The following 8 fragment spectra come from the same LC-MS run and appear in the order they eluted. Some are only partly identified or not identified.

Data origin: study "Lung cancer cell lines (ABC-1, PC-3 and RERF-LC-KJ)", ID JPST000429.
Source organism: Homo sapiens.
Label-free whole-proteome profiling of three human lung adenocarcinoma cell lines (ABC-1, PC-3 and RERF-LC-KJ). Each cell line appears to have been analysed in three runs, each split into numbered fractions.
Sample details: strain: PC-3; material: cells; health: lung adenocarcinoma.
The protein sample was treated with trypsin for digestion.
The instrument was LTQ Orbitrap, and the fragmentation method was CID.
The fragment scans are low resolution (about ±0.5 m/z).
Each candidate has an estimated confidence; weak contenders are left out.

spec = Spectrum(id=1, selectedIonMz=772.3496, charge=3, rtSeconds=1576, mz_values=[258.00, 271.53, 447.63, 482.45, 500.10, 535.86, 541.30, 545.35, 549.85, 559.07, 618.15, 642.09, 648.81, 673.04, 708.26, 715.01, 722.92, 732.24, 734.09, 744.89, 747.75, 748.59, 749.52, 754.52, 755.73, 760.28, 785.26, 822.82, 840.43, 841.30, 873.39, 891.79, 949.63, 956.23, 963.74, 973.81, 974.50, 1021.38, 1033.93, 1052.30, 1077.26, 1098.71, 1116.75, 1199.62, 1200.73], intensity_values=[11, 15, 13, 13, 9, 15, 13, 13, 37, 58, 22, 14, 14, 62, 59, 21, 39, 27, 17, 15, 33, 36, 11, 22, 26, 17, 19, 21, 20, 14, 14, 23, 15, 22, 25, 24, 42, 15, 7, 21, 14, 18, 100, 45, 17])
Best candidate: KSC[+71.0371]VEEPEPEPEAAEGDGDKK (very likely, 90%)
Identified fragments: 447.63 is y4; 748.59 is y7; 1116.75 is y11; 559.07 is y11 2+; 785.26 is y15 2+; 747.75 is b6; 973.81 is b8; 535.86 is b9 2+; 1199.62 is b10; 648.81 is b11 2+; 1021.38 is b19 2+; 963.74 is y18 2+ or b18 2+; 749.52 is y7 isotope; 1200.73 is b10 isotope

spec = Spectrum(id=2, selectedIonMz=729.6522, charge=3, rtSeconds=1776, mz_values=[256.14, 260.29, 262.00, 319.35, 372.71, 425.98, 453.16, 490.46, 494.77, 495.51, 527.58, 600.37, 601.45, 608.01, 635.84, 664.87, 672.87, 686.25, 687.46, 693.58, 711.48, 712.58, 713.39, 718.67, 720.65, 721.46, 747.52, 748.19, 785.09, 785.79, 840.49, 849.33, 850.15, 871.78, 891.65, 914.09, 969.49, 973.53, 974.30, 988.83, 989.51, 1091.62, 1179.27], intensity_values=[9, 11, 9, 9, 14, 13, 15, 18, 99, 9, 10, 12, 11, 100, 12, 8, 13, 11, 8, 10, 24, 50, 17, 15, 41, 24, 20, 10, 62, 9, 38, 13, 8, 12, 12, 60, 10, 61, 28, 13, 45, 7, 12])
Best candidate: KSC[+71.0371]VEEPEPEPEAAEGDGDK (very likely, 90%)
Identified fragments: 319.35 is y3; 891.65 is y9; 494.77 is y10 2+; 608.01 is y12 2+; 720.65 is y14 2+; 785.79 is y15 2+; 747.52 is b6; 973.53 is b8; 849.33 is b15 2+; 600.37 is b10 2+ or b5-H2O

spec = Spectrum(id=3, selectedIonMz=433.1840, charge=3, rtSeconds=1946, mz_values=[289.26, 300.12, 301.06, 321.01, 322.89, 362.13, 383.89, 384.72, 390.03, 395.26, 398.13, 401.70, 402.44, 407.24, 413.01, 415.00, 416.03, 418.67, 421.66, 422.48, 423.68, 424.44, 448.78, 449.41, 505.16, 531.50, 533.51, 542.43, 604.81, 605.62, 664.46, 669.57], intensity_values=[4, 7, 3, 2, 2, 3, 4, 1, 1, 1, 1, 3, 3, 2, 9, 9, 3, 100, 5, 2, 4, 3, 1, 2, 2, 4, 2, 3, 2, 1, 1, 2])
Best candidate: C[+71.0371]GGAGGGYAPSC[+71.0371]R (likely, 70%)
Identified fragments: 413.01 is y7 2+; 289.26 is b3; 531.50 is b7

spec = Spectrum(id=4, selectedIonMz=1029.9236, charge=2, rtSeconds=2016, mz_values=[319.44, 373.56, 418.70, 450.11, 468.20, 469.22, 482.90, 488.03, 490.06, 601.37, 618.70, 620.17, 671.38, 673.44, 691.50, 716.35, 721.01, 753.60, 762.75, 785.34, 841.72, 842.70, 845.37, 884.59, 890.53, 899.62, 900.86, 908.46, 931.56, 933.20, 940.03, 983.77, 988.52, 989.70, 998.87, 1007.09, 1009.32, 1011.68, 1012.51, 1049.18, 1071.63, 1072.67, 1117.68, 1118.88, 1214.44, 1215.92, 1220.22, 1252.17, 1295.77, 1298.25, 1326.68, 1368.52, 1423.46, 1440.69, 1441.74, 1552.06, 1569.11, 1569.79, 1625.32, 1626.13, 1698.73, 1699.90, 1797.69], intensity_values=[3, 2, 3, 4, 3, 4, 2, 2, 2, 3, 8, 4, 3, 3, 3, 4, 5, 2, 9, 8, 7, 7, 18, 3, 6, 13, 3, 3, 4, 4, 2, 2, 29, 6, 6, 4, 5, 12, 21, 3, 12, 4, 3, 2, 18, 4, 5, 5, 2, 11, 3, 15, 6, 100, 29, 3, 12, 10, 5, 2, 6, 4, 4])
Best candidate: SC[+71.0371]VEEPEPEPEAAEGDGDK (very likely, 90%)
Identified fragments: 319.44 is y3; 620.17 is y6; 691.50 is y7; 988.52 is y10; 1117.68 is y11; 1214.44 is y12; 1440.69 is y14; 721.01 is y14 2+; 1569.79 is y15; 785.34 is y15 2+; 1698.73 is y16; 899.62 is y17 2+; 716.35 is b6; 845.37 is b7; 1071.63 is b9; 1368.52 is b12; 673.44 is y7-H2O; 1326.68 is y13-NH3; 601.37 is b5-H2O; 989.70 is y10 isotope; 1072.67 is b9 isotope; 1441.74 is y14 isotope; 1699.90 is y16 isotope

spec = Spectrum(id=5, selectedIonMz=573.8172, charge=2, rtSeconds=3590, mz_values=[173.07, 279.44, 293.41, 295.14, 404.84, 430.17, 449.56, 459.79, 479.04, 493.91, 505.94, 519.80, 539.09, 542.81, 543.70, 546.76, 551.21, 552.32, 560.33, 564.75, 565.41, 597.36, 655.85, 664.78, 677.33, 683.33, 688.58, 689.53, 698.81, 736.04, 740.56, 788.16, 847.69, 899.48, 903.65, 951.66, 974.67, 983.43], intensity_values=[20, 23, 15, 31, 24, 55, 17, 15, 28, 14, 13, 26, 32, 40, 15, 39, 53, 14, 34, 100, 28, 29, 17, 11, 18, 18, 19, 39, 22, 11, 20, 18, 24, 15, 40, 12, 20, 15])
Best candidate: no peptide assigned

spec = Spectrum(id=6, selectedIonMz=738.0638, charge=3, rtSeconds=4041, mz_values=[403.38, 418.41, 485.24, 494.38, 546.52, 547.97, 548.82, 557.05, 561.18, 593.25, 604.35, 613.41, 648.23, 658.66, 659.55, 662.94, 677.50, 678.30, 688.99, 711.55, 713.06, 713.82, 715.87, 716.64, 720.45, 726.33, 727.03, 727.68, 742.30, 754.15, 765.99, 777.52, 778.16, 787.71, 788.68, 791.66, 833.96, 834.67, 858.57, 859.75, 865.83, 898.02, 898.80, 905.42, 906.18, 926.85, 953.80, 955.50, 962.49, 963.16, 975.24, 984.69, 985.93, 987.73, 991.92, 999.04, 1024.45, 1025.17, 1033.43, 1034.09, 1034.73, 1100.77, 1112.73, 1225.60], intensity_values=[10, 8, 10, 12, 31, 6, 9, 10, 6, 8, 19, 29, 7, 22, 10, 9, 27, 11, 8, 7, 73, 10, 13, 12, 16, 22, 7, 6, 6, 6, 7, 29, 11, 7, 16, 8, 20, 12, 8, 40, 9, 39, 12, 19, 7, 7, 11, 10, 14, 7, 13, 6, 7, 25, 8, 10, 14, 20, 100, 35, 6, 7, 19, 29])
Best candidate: [-17.0265]-QYLRDLPENLLTKELMPR (toss-up, 55%); else EIEELKQELIQAEIQNGVK selected as M+1 (long shot, 20%)
Identified fragments for the leading candidate: 403.38 is y3; 987.73 is y8; 494.38 is y8 2+; 1100.77 is y9; 777.52 is y13 2+; 1112.73 is b9; 557.05 is b9 2+; 1225.60 is b10; 613.41 is b10 2+; 720.45 is b12 2+; 547.97 is b9-H2O 2+; 711.55 is b12-H2O 2+; 604.35 is b15 3+ or b10-H2O 2+

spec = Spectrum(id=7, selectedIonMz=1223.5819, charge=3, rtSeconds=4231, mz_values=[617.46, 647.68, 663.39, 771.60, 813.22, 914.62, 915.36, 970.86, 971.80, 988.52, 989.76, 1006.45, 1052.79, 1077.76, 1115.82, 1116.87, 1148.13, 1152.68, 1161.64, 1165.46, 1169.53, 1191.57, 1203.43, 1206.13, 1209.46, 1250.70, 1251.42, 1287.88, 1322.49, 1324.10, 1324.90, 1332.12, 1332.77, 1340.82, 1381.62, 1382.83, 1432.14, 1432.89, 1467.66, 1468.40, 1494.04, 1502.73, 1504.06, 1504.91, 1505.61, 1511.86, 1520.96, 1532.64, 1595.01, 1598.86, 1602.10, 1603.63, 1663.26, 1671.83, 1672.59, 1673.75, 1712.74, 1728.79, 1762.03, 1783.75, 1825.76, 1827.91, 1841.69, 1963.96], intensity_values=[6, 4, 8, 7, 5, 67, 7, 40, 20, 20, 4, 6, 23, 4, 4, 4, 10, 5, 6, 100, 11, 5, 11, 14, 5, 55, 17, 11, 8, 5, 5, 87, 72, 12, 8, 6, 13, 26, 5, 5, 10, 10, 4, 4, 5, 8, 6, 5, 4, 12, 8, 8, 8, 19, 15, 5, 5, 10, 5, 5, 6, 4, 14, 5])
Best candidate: NLVFSSSATVYGNPQYLPLDEAHPTGGC[+71.0371]TNPYGK (very likely, 90%)
Identified fragments: 1165.46 is y11; 1502.73 is y14; 1827.91 is y17; 914.62 is y17 2+; 970.86 is y18 2+; 1052.79 is y19 2+; 1250.70 is y23 2+; 1332.12 is y24 2+; 1381.62 is y25 2+; 1432.14 is y26 2+; 1467.66 is y27 2+; 1671.83 is y31 2+; 1148.13 is y32 3+; 1006.45 is b10; 1169.53 is b11; 1340.82 is b13; 1728.79 is b16; 1841.69 is b17; 1603.63 is b30 2+; 1762.03 is b33 2+; 988.52 is b10-H2O; 1209.46 is b12-NH3; 1663.26 is y31-NH3 2+ or y31-H2O 2+

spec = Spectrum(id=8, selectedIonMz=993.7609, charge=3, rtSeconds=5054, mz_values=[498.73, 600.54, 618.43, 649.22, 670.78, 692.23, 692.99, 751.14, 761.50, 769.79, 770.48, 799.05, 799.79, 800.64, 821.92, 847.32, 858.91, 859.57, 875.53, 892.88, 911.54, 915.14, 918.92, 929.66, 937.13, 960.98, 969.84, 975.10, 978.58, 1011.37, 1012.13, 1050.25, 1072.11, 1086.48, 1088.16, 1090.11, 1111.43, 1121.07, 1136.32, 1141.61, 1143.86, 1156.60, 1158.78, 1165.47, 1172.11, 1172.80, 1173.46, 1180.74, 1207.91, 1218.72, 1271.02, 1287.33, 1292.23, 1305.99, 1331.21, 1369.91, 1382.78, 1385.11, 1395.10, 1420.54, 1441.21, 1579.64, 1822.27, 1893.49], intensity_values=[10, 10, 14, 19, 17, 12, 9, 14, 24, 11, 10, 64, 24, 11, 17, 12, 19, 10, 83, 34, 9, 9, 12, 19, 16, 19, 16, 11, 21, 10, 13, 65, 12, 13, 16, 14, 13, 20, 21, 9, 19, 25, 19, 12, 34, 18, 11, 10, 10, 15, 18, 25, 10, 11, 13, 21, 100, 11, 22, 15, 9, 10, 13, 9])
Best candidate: [+42.0106]-MEDSMDM[+15.9949]DMSPLRPQNYLFGC[+71.0371]ELK (toss-up, 45%); else [+42.0106]-MEDSMDMDM[+15.9949]SPLRPQNYLFGC[+71.0371]ELK (toss-up, 40%)
Identified fragments for the leading candidate: 1382.78 is y11; 769.79 is y12 2+; 918.92 is y15 2+; 1172.80 is y19 2+; 751.14 is b6; 799.05 is b13 2+; 1050.25 is b17 2+; 1180.74 is b19 2+; 975.10 is y16-H2O 2+